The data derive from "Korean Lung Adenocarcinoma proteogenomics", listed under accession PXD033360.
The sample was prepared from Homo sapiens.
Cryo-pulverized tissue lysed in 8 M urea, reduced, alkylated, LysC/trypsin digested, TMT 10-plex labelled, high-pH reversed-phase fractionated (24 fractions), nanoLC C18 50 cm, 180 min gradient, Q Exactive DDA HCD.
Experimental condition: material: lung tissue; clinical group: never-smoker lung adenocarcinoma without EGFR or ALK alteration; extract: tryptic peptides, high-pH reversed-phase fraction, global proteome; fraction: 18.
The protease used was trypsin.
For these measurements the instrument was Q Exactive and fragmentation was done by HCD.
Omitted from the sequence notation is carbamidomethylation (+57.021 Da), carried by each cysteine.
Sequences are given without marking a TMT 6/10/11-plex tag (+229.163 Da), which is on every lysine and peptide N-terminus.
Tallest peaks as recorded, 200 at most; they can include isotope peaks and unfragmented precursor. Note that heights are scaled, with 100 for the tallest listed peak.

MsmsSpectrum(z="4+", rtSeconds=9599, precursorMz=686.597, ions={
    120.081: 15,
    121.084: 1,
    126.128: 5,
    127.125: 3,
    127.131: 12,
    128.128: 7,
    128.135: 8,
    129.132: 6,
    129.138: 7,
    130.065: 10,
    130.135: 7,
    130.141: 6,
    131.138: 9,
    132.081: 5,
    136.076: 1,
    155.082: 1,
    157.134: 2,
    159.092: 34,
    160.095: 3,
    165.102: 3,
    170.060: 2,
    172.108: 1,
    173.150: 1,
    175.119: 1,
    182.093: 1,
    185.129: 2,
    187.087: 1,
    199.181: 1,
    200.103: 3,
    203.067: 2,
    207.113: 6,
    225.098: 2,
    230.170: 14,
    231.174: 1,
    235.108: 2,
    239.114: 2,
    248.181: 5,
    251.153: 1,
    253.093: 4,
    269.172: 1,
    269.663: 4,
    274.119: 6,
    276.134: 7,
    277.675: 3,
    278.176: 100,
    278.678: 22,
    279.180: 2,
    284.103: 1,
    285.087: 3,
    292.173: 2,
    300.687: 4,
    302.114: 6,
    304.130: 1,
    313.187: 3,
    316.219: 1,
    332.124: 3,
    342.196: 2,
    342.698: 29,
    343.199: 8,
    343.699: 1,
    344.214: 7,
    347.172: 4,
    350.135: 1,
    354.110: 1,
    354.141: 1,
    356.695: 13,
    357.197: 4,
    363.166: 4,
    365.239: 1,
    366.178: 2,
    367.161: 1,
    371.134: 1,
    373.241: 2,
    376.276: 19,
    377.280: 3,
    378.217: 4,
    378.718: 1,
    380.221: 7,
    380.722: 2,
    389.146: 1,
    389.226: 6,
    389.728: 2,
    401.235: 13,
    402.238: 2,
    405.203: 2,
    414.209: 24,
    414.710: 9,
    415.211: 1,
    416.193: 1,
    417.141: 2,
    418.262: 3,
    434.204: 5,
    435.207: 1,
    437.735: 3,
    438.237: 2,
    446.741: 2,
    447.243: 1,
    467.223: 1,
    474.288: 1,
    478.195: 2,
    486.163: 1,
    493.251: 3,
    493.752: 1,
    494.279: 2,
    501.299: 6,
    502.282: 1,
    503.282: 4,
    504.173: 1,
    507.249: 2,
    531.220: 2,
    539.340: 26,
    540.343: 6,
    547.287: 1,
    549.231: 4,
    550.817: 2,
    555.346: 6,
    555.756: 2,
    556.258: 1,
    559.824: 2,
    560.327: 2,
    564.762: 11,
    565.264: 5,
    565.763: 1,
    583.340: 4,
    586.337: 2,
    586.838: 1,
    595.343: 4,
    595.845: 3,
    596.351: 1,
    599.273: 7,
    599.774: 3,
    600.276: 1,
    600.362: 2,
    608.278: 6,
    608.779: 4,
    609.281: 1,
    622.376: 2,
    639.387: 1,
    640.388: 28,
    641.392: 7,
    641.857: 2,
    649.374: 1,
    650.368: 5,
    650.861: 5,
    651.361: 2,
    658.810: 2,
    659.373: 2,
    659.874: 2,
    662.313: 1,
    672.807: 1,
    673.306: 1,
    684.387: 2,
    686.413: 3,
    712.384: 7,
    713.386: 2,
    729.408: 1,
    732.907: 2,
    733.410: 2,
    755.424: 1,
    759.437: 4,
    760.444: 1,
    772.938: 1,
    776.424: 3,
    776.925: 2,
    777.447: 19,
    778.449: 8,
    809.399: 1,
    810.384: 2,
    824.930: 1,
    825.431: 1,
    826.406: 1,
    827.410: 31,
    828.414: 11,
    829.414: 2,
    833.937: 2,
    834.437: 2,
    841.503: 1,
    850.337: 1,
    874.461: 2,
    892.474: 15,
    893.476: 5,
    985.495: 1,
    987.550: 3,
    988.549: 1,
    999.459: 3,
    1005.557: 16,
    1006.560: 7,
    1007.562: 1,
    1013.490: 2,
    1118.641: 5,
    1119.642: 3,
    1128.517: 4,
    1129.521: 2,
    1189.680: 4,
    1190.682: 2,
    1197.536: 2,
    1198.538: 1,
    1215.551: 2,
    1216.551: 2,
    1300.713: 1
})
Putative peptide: NGM[Oxidation]VEDWDSFQAILDHTYK
Match confidence: strong
Close rivals: none found
PTMs: oxidation on M3; Chemical formula: C117[13C]8H185N27[15N]2O38S; Calculated monoisotopic mass: 2742.3365 Da; Share of listed intensity explained: 55%; Backbone bonds with an ion: 14 of 18; Protein match: Actin-like protein 6A (ACTL6A, O96019); Protein positions: 90-108; Precursor neutral mass: 2742.359 Da; Residues whose order the peaks leave open: M3-W7
Annotation: 120.08 immonium F | 121.08 immonium F 13C | 126.13 reporter ion | 127.13 reporter ion | 127.13 reporter ion | 128.13 reporter ion | 128.14 reporter ion | 129.13 reporter ion | 129.14 reporter ion | 130.14 reporter ion | 130.14 reporter ion | 131.14 reporter ion | 136.08 immonium Y | 159.09 immonium W | 160.10 immonium W 13C | 230.17 cleaved tag | 231.17 cleaved tag 13C | 313.19 QAI internal | 316.22 a1 | 332.12 DSF-H2O internal | 344.21 b1 | 347.17 FQA internal | 350.14 DSF internal | 354.14 DHT internal | 363.17 SFQ internal | 366.18 LDH internal | 371.13 WDS-H2O internal | 373.24 a2 | 376.28 y1 | 377.28 y1 13C | 380.22 y4-H2O 2+ | 380.72 y4-H2O 2+ 13C | 389.15 WDS internal | 389.23 y4 2+ | 389.73 y4 2+ 13C | 401.24 b2 | 402.24 b2 13C | 417.14 DWD internal | 434.20 SFQA internal | 435.21 SFQA internal 13C | 437.74 y5-H2O 2+ | 438.24 y5-H2O 2+ 13C | 446.74 y5 2+ | 447.24 y5 2+ 13C | 467.22 LDHT internal | 478.20 DSFQ internal | 494.28 y6-H2O 2+ | 503.28 y6 2+ | 504.17 DWDS internal | 539.34 y2 | 540.34 y2 13C | 550.82 y7-H2O 2+ | 559.82 y7 2+ | 560.33 y7 2+ 13C | 583.34 b4-CH4SO | 586.34 y8-H2O 2+ | 586.84 y8-H2O 2+ 13C | 595.34 y8 2+ | 595.85 y8 2+ 13C | 596.35 y8 2+ 13C2 | 622.38 y3-H2O | 640.39 y3 | 641.39 y3 13C | 650.37 y9-H2O 2+ | 650.86 y9-NH3 2+ | 651.36 y9-NH3 2+ 13C | 659.37 y9 2+ | 659.87 y9 2+ 13C | 712.38 b5-CH4SO | 713.39 b5-CH4SO 13C | 732.91 y10 2+ | 733.41 y10 2+ 13C | 759.44 y4-H2O | 760.44 y4-H2O 13C | 776.42 y11 2+ | 776.93 y11 2+ 13C | 777.45 y4 | 778.45 y4 13C | 824.93 y12-H2O 2+ | 825.43 y12-H2O 2+ 13C | 827.41 b6-CH4SO | 828.41 b6-CH4SO 13C | 829.41 b6-CH4SO 13C2 | 833.94 y12 2+ | 834.44 y12 2+ 13C | 874.46 y5-H2O | 892.47 y5 | 893.48 y5 13C | 987.55 y6-H2O | 988.55 y6-H2O 13C | 1005.56 y6 | 1006.56 y6 13C | 1007.56 y6 13C2 | 1013.49 b7-CH4SO | 1118.64 y7 | 1119.64 y7 13C | 1128.52 b8-CH4SO | 1129.52 b8-CH4SO 13C | 1189.68 y8 | 1190.68 y8 13C | 1215.55 b9-CH4SO | 1216.55 b9-CH4SO 13C | 1300.71 y9-NH3